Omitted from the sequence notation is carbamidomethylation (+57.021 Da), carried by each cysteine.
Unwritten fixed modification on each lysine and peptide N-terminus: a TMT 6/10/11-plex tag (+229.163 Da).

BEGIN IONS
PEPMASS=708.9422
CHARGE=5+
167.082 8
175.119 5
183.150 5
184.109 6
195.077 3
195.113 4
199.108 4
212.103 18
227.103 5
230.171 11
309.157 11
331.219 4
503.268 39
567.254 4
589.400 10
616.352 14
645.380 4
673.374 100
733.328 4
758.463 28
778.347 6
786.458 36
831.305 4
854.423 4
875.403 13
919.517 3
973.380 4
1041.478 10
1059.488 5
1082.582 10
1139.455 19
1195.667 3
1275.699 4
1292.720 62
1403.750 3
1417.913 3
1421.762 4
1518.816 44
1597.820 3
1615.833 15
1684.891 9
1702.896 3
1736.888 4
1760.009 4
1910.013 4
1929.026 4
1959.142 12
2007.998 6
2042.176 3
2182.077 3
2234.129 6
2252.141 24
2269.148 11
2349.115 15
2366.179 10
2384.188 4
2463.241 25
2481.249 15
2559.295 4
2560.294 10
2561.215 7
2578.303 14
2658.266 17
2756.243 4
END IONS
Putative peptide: TGDLGIPPNPEDRS[Phospho]PS[Phospho]PEPIYNSEGKR 99%
Elemental formula: C141[13C]8H238N38[15N]2O55P2
Monoisotopic mass: 3539.6741 Da
Cleavages seen: 13 of 26
Protein: Splicing factor 1 (SF1, Q15637)
Residues: 67-93
Organism: Homo sapiens
Assignments: 175.119 [y(1)]; 184.109 [internal PN-CO]; 195.113 [internal PP]; 199.108 [internal PE-CO]; 212.103 [internal PN]; 227.103 [internal PE]; 230.171 [whole tag]; 309.157 [internal PPN]; 331.219 [b(1)]; 503.268 [b(3)]; 589.400 [y(3)]; 616.352 [b(4)]; 645.380 [a(5)]; 673.374 [b(5)]; 758.463 [a(6)]; 786.458 [b(6)]; 919.517 [y(6)]; 1082.582 [y(7)]; 1195.667 [y(8)]; 1275.699 [y(9)-NH3]; 1292.720 [y(9)]; 1403.750 [y(10)-H2O]; 1421.762 [y(10)]; 1518.816 [y(11)]; 1684.891 [y(13)-H3PO4]; 2007.998 [y(15)-H3PO4]; 2349.115 [y(18)-H3PO4]

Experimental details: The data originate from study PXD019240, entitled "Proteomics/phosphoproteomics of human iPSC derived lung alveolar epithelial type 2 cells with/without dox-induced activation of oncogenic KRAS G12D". Source organism: Homo sapiens. Recorded for this sample: strain: iPSC line with NKX2-1 GFP and SFTPC tdTomato reporters; material: iPSC-derived alveolar epithelial type 2 cells; genotype: doxycycline-inducible KRAS G12D in AAVS1; extract: phosphopeptide enrichment; tmt mix: doxycycline vs vehicle. Enzymatic digestion was performed using trypsin. What were the spectra measured on? Q Exactive HF-X. Peaks come from MaxQuant's processed lists, in which most multiply charged fragments are given as 1+.